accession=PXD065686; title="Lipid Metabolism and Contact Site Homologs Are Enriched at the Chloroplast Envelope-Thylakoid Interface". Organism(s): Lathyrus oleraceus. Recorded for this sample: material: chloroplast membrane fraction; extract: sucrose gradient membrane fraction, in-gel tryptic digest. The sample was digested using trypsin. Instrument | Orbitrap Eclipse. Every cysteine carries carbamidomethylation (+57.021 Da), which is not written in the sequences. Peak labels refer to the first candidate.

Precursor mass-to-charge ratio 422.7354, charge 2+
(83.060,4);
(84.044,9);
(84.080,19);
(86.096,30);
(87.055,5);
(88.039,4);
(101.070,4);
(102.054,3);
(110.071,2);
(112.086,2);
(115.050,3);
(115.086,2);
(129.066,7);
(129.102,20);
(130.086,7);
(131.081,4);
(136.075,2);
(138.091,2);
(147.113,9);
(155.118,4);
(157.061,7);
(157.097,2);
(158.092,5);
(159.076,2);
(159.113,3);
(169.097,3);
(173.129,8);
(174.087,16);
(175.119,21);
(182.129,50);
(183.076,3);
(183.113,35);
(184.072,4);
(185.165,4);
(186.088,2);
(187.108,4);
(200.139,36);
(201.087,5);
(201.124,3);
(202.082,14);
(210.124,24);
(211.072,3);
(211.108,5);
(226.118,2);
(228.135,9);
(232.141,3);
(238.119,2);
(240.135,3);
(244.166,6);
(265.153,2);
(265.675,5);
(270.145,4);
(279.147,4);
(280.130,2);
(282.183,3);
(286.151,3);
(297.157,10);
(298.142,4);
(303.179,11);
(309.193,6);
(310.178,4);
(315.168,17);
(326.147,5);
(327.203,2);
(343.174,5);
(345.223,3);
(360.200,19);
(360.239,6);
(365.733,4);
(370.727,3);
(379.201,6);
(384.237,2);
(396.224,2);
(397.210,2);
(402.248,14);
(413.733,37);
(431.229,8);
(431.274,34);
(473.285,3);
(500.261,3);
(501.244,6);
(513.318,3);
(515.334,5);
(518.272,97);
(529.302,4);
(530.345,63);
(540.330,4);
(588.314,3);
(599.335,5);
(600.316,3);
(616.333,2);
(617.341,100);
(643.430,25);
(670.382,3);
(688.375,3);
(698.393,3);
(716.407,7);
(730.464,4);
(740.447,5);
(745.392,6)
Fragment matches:
immonium Q-NH3: 84.044
a1: 101.070
immonium R-NH3: 112.086
internal AG: 129.066
internal SA-CO: 131.081
y1-NH3: 158.092
internal SA: 159.076
internal VS-CO: 159.113
internal VS-H2O: 169.097
y1: 175.119
internal GQ: 186.088
internal VS: 187.108
a2: 200.139
b2-H2O: 210.124
b2-NH3: 211.108
b2: 228.135
y2-NH3: 286.151
y2: 303.179
b3-H2O: 309.193
b3-NH3: 310.178
internal VSAG: 315.168
b3: 327.203
y3-NH3: 343.174
y3: 360.200
b4-H2O: 396.224
b4-NH3: 397.210
precursor-H2O²⁺: 413.733
y5-H2O: 500.261
y5-NH3: 501.244
y5: 518.272
y6-NH3: 600.316
y6: 617.341
y7-H2O: 698.393
y7: 716.407
Peptide call: QVVSAGQR, probability 99%
Formula: C34H61N13O12; Theoretical neutral mass: 843.4563 Da; Precursor mass error: -0.0 ppm; Bonds covered: 6 of 7; Protein match: Lipoxygenase (KIW84_071989, A0A9D4VJQ2); Protein's organism: Pisum sativum; Observed mass: 843.456 Da; Residues whose order the peaks leave open: S4-A5